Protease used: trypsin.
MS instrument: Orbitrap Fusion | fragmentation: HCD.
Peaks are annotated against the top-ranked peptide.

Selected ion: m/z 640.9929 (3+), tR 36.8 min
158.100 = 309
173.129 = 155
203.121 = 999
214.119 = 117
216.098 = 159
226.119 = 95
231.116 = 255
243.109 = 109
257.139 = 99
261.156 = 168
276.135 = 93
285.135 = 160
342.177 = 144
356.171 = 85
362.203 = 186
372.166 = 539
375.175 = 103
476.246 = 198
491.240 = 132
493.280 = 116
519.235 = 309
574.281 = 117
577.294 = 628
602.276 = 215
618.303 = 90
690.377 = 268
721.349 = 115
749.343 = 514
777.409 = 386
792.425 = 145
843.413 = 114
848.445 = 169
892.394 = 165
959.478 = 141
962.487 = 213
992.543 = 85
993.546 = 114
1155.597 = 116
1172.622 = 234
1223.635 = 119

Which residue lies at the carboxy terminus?
Lysine (K).

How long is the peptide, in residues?
17 residues long.

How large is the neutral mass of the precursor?
Mass (neutral) 1919.957 Da, computed as (m/z − 1.00728) × 3.

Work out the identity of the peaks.
y2 = 261.16 | y3 = 362.20 | y4 = 476.25 | y5 = 577.29 | y6 = 690.38 | y7 = 777.41 | y8 = 848.45 | y9 = 962.49 | y11 = 1172.62 | b2 = 231.12 | b5 = 602.28 | b6 = 749.34 | b6++ = 375.18 | b8 = 959.48 | y11-NH3 = 1155.60 | a2 = 203.12 | a5 = 574.28 | a6 = 721.35 | int TN = 216.10 | int HF-CO = 257.14 | int HF = 285.14 | int AHF = 356.17 | int YAH = 372.17 | int YAHF = 519.24

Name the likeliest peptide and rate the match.
MVYAHFPINASITNTNK
Est. probability: 0.99